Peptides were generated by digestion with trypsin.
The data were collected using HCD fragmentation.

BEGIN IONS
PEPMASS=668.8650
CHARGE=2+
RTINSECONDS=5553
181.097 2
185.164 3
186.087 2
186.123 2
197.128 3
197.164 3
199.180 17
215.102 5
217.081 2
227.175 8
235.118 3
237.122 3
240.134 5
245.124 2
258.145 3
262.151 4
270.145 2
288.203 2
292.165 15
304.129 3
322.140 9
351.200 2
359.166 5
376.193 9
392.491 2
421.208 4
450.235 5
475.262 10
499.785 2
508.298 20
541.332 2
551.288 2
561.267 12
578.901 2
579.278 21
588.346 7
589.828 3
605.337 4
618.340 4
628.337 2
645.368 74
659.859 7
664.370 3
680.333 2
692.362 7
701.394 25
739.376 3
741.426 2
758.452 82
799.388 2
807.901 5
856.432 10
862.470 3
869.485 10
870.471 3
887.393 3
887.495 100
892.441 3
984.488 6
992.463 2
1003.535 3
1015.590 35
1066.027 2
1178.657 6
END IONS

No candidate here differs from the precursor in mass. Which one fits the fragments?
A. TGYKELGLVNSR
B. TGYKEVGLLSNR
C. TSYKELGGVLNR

Answer: A

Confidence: 99%
Ion assignments: internal KE-18 at 240.134; y2-17 at 245.124; internal KE at 258.145; y2 at 262.151; internal YK at 292.165; b3-18 at 304.129; b3 at 322.140; y3-17 at 359.166; y3 at 376.193; internal YKE at 421.208; b4 at 450.235; y4 at 475.262; y9-17^2+ at 499.785; y9^2+ at 508.298; b5-18 at 561.267; b5 at 579.278; y5 at 588.346; y10^2+ at 589.828; y11^2+ at 618.340; y6-17 at 628.337; y6 at 645.368; precursor-18^2+ at 659.859; a6 at 664.370; b6 at 692.362; y7-17 at 741.426; y7 at 758.452; b8 at 862.470; y8-18 at 869.485; y8-17 at 870.471; y8 at 887.495; y9 at 1015.590; y10 at 1178.657